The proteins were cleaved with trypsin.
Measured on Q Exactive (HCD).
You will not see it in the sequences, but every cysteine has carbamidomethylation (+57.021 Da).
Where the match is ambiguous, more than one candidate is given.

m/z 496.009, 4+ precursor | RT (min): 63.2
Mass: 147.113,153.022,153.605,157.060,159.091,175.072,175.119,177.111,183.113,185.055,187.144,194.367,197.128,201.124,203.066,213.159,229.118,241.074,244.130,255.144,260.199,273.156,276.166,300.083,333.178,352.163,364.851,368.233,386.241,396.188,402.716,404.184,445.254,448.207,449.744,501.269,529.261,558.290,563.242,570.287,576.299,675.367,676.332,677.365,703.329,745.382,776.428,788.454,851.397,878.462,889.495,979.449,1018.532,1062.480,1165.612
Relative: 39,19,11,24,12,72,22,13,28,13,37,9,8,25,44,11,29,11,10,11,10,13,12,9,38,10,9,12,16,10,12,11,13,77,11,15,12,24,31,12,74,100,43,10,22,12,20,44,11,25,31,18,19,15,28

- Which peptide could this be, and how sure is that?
  IDSDGSKLFETLVKDGEK (secure)

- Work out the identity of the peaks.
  {"147.113": "y_1", "175.072": "DS-CO internal", "185.055": "DS-H2O internal", "201.124": "a_2", "203.066": "DS internal", "213.159": "LV internal", "229.118": "b_2", "244.130": "KD internal", "255.144": "GSK-H2O internal", "273.156": "GSK internal", "333.178": "y_3", "352.163": "b_7²⁺", "386.241": "GSKL internal", "445.254": "y_8²⁺", "448.207": "y_4", "558.290": "y_5-H2O", "576.299": "y_5", "675.367": "y_6", "703.329": "b_7", "788.454": "y_7", "889.495": "y_8", "1018.532": "y_9", "1165.612": "y_10"}

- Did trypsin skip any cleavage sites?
  2 missed, following K7 and K14.

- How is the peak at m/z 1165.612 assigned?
  The identity of the m/z 1165.612 peak is y_10: the last 10 residues (FETLVKDGEK), charge 1+.